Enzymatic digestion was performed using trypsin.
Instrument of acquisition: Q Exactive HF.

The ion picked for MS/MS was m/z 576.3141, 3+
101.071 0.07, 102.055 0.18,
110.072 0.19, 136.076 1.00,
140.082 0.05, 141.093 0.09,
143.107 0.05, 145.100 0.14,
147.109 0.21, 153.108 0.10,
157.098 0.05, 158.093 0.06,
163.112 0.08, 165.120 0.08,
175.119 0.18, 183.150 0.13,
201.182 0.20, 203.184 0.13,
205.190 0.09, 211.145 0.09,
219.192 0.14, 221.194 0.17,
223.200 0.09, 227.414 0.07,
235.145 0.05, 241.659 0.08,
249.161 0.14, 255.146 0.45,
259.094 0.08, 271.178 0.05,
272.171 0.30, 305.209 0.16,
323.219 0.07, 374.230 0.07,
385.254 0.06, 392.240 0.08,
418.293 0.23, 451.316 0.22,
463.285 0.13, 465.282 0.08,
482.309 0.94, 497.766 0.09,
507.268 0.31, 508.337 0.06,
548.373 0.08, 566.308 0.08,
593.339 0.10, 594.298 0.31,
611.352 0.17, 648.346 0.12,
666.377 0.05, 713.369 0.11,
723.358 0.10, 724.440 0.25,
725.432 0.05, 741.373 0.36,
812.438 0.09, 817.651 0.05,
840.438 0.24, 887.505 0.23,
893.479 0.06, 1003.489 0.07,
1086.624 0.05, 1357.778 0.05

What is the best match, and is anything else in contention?
(+304.21)-SN(+0.98)SFVYLEPLPR
Assignment confidence: almost certain, 99%

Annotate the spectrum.
102.055 imm. E | 136.076 imm. Y | 158.093 y1-NH3 | 175.119 y1 | 183.150 int. PL-CO | 211.145 int. PL | 241.659 y4++ | 255.146 y2-NH3 | 272.171 y2 | 385.254 y3 | 392.240 b1 | 465.282 y4-NH3 | 482.309 y4 | 507.268 b2 | 566.308 a3 | 593.339 y5-H2O | 594.298 b3 | 611.352 y5 | 723.358 b4-H2O | 724.440 y6 | 741.373 b4 | 840.438 b5 | 887.505 y7 | 1003.489 b6

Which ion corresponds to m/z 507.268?
The ion b2 gives the peak at m/z 507.268; it corresponds to the first 2 residues (SN), charge 1+.